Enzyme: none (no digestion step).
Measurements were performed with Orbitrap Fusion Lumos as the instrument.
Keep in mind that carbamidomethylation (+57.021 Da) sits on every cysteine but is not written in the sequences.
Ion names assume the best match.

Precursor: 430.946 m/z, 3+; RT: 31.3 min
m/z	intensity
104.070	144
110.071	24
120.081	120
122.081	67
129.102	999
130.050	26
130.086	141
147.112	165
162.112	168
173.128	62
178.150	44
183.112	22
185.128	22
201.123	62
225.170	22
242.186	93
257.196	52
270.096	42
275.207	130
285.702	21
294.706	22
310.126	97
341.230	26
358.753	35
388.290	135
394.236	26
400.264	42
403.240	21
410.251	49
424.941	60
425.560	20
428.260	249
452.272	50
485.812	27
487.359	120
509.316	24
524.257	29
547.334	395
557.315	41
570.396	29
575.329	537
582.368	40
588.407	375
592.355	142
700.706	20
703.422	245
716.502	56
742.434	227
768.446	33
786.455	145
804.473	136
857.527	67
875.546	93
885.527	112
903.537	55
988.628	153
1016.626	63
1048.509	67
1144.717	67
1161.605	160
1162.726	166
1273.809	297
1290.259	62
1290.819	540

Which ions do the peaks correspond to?
immonium F 120.08
y1-18 129.10
y1-17 130.09
y1 147.11
b3-18^2+ 162.11
int TV-28 173.13
int TV-18 183.11
int LA 185.13
int TV 201.12
int IK 242.19
y2-18 257.20
y2 275.21
y5-18^2+ 285.70
y5^2+ 294.71
b3 341.23
y6^2+ 358.75
y3 388.29
a4 400.26
b4-18 410.25
prec-18^3+ 424.94
b4 428.26
b8^2+ 452.27
y4 487.36
a5 547.33
b5-18 557.32
y5-18 570.40
b5 575.33
y5 588.41
b6 703.42
y6 716.50
b7-18 786.46
b7 804.47
a8 875.55
b8-18 885.53
b8 903.54
a9 988.63
b9 1016.63
b10 1144.72
prec 1290.82

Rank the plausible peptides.
RLASFKTVIKK [0.99]